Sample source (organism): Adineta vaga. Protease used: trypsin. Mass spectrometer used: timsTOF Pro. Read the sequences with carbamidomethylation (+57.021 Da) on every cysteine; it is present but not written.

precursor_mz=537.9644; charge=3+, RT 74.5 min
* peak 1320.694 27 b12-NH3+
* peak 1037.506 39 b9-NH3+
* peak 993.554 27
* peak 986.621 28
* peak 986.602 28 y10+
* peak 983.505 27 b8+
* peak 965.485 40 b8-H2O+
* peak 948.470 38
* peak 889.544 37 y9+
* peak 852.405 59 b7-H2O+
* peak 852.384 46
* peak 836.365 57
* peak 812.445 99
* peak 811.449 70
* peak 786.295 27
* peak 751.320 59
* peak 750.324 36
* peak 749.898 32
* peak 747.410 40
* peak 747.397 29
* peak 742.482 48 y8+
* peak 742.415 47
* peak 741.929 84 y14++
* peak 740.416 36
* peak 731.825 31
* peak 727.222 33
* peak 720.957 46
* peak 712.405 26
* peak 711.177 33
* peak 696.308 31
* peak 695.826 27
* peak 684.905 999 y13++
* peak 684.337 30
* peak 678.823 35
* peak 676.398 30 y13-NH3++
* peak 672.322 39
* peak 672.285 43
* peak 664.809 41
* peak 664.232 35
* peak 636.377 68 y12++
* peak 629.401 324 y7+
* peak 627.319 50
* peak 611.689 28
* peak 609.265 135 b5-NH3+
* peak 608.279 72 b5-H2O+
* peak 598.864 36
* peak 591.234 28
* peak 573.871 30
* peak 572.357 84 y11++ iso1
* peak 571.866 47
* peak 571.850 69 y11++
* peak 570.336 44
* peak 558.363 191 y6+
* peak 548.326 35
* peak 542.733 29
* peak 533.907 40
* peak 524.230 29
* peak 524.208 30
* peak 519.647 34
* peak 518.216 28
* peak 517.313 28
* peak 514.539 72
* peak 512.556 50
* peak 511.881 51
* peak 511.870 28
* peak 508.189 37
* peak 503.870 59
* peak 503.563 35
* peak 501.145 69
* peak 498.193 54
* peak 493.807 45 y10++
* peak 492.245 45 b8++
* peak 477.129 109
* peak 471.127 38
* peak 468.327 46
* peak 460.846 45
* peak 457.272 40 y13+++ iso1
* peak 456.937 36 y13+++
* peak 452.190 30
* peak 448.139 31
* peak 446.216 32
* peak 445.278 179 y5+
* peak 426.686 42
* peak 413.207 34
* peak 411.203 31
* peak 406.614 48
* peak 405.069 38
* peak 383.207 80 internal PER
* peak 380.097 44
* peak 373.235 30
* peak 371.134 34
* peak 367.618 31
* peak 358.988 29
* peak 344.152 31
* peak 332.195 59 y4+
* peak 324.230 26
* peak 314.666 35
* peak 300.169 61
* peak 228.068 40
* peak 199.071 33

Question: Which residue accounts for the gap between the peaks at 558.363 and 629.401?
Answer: That is a gap of 71.038, so it matches alanine (A) (residue mass 71.037).

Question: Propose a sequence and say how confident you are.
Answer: ENPERPFLAILGGAK, high, 99%